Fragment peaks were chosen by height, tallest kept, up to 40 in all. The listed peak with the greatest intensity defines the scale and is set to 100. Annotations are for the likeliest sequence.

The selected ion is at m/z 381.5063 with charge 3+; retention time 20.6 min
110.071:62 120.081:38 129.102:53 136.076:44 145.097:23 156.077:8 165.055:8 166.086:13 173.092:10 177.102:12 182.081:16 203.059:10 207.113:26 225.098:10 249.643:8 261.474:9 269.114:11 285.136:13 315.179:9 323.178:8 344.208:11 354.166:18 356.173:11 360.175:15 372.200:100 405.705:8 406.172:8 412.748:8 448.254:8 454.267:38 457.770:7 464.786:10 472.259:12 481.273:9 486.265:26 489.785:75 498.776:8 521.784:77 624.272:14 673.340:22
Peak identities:
110.07 → H immonium
120.08 → F immonium
136.08 → Y immonium
182.08 → y1
269.11 → y2
315.18 → b3
356.17 → AFH internal
360.18 → parent-CH4SO^3
372.20 → b4
406.17 → y3
673.34 → b7-CH4SO
Best candidate: RTGGM(ox)AFHSY (prob. 99%)
Precursor mass error: -0.4 ppm
Intensity explained: 38%
Cleavages seen: 5 of 9
Protein: Fatty acid synthase (FASN, P49327)
Location: 676-685
Protein's organism: Homo sapiens
Observed mass: 1141.497 Da
Order taken from the database: R1-G3, M5-F7

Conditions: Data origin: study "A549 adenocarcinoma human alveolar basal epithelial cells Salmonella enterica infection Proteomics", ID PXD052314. Organisms in this study: Escherichia coli and Homo sapiens. Sample conditions: strain: A549; material: cells. The spectra come from peptides that were not subjected to protease digestion. The fragmentation method was HCD, and the measurements were made on Orbitrap Exploris 480.